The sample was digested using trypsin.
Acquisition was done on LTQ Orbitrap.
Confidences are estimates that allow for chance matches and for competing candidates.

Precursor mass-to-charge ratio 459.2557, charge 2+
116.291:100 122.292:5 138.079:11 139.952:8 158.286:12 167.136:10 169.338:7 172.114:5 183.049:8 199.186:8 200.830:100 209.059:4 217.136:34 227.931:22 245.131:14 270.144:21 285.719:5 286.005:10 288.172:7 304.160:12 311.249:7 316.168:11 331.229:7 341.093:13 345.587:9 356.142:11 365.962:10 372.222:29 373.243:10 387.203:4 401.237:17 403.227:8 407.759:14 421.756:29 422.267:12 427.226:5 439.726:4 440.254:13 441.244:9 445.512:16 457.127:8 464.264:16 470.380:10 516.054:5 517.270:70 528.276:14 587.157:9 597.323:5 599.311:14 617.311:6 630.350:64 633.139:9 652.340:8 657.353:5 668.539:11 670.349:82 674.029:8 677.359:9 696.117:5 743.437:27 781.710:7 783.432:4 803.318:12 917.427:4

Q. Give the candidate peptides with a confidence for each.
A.
  SSLINVQ(deam)R (0.99)

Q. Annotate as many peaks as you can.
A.
270.144	b3-H2O
304.160	y2
372.222	y6 2+
373.243	a4
401.237	b4
403.227	y3
517.270	y4
597.323	b6-NH3
630.350	y5
743.437	y6

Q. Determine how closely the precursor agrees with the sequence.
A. The computed m/z is 459.2562; the error is therefore -1.0 ppm.